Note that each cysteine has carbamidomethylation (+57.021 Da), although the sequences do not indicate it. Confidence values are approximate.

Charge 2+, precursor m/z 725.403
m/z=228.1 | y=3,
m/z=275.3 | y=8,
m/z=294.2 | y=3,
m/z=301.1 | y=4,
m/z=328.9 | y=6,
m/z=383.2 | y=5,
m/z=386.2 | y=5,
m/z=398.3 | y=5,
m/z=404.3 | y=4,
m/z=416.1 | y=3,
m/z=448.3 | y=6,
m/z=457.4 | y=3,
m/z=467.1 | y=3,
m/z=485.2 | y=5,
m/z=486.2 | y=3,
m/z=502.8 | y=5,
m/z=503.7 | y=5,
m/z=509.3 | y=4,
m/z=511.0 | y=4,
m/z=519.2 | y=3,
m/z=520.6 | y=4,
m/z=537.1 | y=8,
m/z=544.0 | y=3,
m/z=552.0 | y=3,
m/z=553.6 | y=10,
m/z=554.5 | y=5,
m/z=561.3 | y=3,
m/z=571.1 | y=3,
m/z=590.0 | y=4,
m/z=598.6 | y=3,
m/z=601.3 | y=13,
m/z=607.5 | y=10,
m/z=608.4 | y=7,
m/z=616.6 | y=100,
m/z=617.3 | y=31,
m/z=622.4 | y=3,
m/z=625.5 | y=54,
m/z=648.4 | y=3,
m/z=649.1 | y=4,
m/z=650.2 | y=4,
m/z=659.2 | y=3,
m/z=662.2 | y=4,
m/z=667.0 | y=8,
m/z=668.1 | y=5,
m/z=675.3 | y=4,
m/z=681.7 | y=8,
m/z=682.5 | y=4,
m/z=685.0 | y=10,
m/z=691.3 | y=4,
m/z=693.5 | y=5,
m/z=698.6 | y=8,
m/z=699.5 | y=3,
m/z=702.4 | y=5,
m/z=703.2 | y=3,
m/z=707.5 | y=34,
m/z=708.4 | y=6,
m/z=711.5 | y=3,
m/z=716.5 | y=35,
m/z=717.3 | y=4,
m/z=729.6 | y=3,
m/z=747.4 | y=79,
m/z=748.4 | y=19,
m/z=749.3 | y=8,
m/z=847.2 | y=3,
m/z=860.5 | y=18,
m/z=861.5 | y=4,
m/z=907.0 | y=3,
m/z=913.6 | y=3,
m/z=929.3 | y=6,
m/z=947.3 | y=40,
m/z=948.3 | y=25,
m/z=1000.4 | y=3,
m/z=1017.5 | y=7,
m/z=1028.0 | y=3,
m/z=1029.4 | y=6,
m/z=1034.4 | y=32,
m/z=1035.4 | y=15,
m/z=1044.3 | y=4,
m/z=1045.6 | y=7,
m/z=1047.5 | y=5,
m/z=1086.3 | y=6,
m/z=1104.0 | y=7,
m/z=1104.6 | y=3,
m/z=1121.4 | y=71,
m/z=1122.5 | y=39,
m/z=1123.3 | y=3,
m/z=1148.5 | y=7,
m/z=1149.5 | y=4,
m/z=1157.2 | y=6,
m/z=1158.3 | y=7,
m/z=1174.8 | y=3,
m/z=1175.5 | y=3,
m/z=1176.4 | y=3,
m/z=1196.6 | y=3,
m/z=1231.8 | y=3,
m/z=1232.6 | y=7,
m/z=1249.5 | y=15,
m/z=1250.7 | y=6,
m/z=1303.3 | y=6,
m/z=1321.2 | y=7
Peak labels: 275.3: y2, 404.3: y3, 650.2: y5, 747.4: y6, 860.5: y7, 1034.4: y9, 1121.4: y10, 1249.5: y11, 625.5: y11 2+, 328.9: b3, 416.1: b4, 1175.5: b11, 386.2: y3-H2O, 1029.4: b10-NH3, 301.1: a3, 947.3: y8 or b9, 716.5: p-H2O 2+, 748.4: y6 isotope, 861.5: y7 isotope, 1035.4: y9 isotope, 1122.5: y10 isotope, 1250.7: y11 isotope
Potential peptides:
- SLQSSSLPFVEKK	firm, 99%
PTMs: none | Monoisotopic mass: 1448.7875 Da | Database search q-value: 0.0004 | Protein: Sugar-phosphatase (C8U37_12617, A0A2T5IAF7) | Species: Trichococcus patagoniensis | Neutral mass: 1448.791 Da | Order taken from the database: S1-L2, F9-V10

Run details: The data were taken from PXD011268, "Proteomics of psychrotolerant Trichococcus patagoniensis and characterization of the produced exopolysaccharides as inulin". The origin of the sample is Trichococcus patagoniensis. Recorded for this sample: strain: DSM 18806T; material: cells; treatment: growth at 30 °C; extract: French press lysate, in-gel tryptic digest; fraction: gel slice c. Cleaved with trypsin. Recorded with CID fragmentation (instrument: LTQ Orbitrap). Expect fragment mass errors of up to 0.5 m/z.